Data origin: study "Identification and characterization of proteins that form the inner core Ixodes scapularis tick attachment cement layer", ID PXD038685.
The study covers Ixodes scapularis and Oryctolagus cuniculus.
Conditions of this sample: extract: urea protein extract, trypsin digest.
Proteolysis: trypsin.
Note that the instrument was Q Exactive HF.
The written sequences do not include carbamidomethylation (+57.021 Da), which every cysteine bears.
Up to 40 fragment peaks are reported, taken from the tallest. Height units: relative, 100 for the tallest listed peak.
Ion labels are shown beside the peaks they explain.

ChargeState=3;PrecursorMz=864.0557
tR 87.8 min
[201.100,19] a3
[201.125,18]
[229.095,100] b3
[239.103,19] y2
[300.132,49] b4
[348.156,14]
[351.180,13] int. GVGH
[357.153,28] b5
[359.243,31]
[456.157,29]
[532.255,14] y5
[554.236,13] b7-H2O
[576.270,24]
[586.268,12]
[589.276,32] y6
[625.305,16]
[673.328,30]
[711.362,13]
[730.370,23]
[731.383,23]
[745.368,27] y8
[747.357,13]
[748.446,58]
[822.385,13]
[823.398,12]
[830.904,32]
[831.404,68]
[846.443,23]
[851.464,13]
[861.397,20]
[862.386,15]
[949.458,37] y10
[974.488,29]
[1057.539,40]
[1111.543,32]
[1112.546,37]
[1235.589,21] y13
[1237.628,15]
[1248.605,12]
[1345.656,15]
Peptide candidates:
  (+43.01)-GGAAGSQGSYGSQGFGTQGFGVGHGVGY (prob. 0.40)
Measured neutral mass: 2589.145 Da